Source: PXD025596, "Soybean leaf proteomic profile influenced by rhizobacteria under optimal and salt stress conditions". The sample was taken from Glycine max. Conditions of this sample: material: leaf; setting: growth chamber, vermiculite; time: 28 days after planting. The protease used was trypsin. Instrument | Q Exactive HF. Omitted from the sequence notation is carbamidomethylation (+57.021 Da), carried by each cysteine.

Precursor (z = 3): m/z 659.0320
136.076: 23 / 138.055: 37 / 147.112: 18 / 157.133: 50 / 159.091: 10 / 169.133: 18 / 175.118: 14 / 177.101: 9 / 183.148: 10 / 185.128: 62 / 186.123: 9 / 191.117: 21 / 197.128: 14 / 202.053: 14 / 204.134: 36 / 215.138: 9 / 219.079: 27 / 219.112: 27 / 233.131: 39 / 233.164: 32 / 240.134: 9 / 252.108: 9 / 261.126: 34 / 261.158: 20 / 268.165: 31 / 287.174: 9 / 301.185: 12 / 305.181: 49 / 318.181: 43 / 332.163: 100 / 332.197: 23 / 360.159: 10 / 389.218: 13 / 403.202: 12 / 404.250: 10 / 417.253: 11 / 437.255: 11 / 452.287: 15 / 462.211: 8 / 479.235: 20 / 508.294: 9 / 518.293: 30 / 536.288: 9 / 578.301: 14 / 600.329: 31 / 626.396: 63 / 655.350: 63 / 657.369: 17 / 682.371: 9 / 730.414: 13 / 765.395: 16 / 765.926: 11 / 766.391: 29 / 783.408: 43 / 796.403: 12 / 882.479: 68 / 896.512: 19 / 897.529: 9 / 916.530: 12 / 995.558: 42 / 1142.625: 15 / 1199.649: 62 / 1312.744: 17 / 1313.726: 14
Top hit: LAM(ox)LAFLGFIVQHNVTGK (confidence 99%)
Mods: oxidation on M3
Elemental formula: C92H147N23O23S
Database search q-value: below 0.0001
Neutral mass: 1974.074 Da
Order not fixed by the main ion series: L1-A2, A5-F6
Fragment annotation:
332.16,b3
882.48,y8
655.35,y6
185.13,b2
1199.65,y11
157.13,a2
305.18,y3
318.18,FLG internal
783.41,y7
995.56,y9
233.13,M(ox)L-CO internal
204.13,y2
261.13,M(ox)L internal
233.16,FL-CO internal
600.33,y11^2
268.17,b3-CH4SO
518.29,y5
766.39,y7-NH3
219.11,AF internal
219.08,AM(ox) internal
332.20,LAF internal
191.12,AF-CO internal
479.24,M(ox)LAF internal
261.16,FL internal
147.11,y1
1312.74,y12
765.40,y7-H2O
1142.63,y10
452.29,b5-CH4SO
389.22,AFLG internal
916.53,b9-CH4SO
403.20,AM(ox)LA internal
765.93,y14^2
404.25,y4
287.17,y3-H2O
186.12,y2-H2O
252.11,HN internal